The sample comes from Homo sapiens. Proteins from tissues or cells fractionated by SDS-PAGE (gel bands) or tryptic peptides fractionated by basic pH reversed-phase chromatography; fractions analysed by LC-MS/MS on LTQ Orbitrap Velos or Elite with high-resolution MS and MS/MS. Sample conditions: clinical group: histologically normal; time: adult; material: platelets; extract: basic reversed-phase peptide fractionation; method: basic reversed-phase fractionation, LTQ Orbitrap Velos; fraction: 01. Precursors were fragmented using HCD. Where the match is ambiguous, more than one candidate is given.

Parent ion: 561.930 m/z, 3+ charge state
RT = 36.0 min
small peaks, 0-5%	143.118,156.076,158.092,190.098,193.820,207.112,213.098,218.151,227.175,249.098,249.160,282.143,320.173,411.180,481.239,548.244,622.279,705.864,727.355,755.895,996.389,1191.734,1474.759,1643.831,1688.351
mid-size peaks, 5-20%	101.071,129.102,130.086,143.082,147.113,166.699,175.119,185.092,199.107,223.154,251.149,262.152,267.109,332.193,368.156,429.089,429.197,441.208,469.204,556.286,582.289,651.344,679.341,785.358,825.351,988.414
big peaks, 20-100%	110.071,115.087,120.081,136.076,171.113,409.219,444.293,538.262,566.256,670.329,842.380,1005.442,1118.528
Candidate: PTTEHIYGDNFFSR, probability 0.99
Mods: none
Bonds covered: 11 of 13
Neutral mass: 1682.768 Da
Order not fixed by the main ion series: P1-T2, T3-E4
Peak labels: imm(H) = 110.07 | imm(F) = 120.08 | imm(Y) = 136.08 | y1-NH3 = 158.09 | a2 = 171.11 | y1 = 175.12 | b2 = 199.11 | internal-HI-CO = 223.15 | internal-EH-H2O = 249.10 | internal-HI = 251.15 | y2 = 262.15 | internal-EH = 267.11 | b3-H2O = 282.14 | internal-TEH = 368.16 | y3 = 409.22 | b4 = 429.20 | b8-H2O++ = 441.21 | internal-TTEH = 469.20 | internal-TEHI = 481.24 | a5 = 538.26 | b5-H2O = 548.24 | y4 = 556.29 | b5 = 566.26 | a6 = 651.34 | y5 = 670.33 | b6 = 679.34 | y6 = 785.36 | y7-NH3 = 825.35 | y7 = 842.38 | y8-NH3 = 988.41 | y8 = 1005.44 | y9 = 1118.53